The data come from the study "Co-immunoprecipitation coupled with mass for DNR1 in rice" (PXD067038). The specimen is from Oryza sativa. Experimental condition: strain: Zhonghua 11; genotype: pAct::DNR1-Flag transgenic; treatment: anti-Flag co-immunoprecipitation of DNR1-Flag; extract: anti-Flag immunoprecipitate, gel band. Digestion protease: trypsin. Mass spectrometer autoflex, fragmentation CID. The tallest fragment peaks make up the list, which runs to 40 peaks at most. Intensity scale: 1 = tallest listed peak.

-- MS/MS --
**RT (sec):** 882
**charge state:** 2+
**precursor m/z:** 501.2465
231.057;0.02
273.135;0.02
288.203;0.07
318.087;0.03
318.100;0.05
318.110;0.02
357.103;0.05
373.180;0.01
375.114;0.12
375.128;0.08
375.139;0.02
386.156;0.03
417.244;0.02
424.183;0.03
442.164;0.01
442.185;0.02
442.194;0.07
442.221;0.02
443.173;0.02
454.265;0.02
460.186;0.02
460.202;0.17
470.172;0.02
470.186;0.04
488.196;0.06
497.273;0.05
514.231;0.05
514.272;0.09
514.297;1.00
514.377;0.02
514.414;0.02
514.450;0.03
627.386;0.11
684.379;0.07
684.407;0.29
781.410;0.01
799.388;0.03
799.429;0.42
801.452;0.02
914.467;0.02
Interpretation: SDDGLPELR
Reliability: 99%
Lower-ranked matches: none close
Modified residues: none | Formula: C41H68N12O17 | Calculated monoisotopic mass: 1000.4825 Da | Share of listed intensity explained: 75% | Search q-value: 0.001 | Species: Oryza sativa | Measured neutral mass: 1000.478 Da
Assignments:
514.30 → y4+
799.43 → y7+
684.41 → y6+
460.20 → a5+
375.11 → b4+
627.39 → y5+
288.20 → y2+
488.20 → b5+
497.27 → y4-NH3+
357.10 → b4-H2O+
470.19 → b5-H2O+
318.09 → b3+
914.47 → y8+
417.24 → y3+
781.41 → y7-H2O+